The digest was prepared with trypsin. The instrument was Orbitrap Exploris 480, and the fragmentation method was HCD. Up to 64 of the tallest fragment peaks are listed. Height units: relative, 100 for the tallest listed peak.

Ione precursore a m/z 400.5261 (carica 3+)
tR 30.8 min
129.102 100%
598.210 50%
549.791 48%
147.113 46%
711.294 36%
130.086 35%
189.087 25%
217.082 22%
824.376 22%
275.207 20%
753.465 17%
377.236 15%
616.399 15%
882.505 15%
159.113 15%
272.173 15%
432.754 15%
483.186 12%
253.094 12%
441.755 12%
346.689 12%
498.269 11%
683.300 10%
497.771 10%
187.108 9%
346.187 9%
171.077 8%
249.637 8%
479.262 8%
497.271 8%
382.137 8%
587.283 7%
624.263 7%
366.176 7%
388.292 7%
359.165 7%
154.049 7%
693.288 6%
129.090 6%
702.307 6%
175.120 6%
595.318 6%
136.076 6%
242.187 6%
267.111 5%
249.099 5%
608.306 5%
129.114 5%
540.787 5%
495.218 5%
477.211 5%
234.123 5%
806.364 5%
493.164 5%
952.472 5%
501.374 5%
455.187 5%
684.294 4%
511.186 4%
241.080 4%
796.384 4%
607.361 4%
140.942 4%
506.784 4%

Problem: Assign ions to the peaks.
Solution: 711.294: y6-NH3 | 824.376: y7-NH3 | 272.173: y2 | 498.269: y4 | 249.637: y4²⁺ | 587.283: b5 | 359.165: b3 | 702.307: b6 | 175.120: y1 | 129.114: a1 | 684.294: b6-H2O

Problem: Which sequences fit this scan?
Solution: RSDLDDPEPR, probability 0.95
Another precursor seems to contribute: VSEEHDILKK/3 at m/z 399.89, with 147.113: y1 | 187.108: b2 | 275.207: y2 | 388.292: y3 | 501.374: y4 | 753.465: y6 | 882.505: y7